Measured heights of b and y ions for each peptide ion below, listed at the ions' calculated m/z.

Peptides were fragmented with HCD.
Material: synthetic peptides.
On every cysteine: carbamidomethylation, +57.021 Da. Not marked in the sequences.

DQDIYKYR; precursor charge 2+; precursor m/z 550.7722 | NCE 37
175.119=270(y1)  244.093=420(b2)  315.174=50(y4(2+))  338.182=310(y2)  359.120=519(b3)
371.716=40(y5(2+))  429.229=60(y6(2+))  466.277=390(y3)  472.204=20(b4)  493.259=30(y7(2+))
629.341=999(y4)  742.425=460(y5)  857.452=699(y6)

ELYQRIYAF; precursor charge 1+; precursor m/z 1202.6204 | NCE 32
243.134=370(b2)  406.197=290(b3)  669.372=200(y5)  690.357=999(b5)  966.504=260(b7)
1037.542=410(b8)  1073.578=549(y8)

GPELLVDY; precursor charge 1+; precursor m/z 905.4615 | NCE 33
155.081=190(b2)  182.081=30(y1)  284.124=999(b3)  297.108=110(y2)  397.208=739(b4)
509.261=30(y4)  510.292=440(b5)  609.361=140(b6)  724.388=40(b7)

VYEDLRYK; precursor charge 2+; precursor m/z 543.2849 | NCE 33
147.113=80(y1)  263.139=180(b2)  310.176=50(y2)  392.182=10(b3)  412.219=50(y6(2+))
466.277=50(y3)  493.751=390(y7(2+))  507.209=20(b4)  579.361=669(y4)  694.388=420(y5)
776.394=40(b6)  823.431=999(y6)  986.494=559(y7)

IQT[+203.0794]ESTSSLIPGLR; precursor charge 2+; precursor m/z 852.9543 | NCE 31
175.119=40(y1)  242.150=350(b2)  345.224=20(y3)  442.277=999(y4)  555.361=140(y5)
668.445=80(y6)  755.477=140(y7)  842.509=210(y8)  943.557=160(y9)  1030.589=320(y10)
1159.632=200(y11)  1463.759=30(y12)

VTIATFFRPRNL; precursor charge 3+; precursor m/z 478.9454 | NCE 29
132.102=20(y1)  201.123=130(b2)  475.272=10(y7(2+))  499.299=20(y4)  525.796=90(y8(2+))
561.314=559(y9(2+))  617.856=999(y10(2+))  668.380=699(y11(2+))

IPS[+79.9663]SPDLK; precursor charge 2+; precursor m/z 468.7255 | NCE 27
147.113=110(y1)  211.144=30(b2)  260.197=360(y2)  375.224=10(y3)  378.142=10(b3)
412.184=999(y7(2+))  472.277=30(y4)  559.309=30(y5)  677.254=160(b6)  823.360=40(y7)

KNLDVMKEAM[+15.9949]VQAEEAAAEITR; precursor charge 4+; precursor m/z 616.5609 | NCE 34
175.119=903(y1)  276.167=250(y2)  356.229=58(b3)  389.251=500(y3)  392.863=96(b10(3+))
471.256=154(b4)  515.273=154(b9(2+))  518.293=749(y4)  535.265=58(b14(3+))  570.325=134(b5)
588.791=250(b10(2+))  589.330=999(y5)  638.325=154(b11(2+))  660.367=788(y6)  701.365=250(b6)
702.355=288(b12(2+))  731.405=365(y7)  737.873=211(b13(2+))  753.367=192(y14(2+))  802.395=538(b14(2+))
829.460=77(b7)  866.916=173(b15(2+))  902.434=115(b16(2+))  1029.540=58(b9)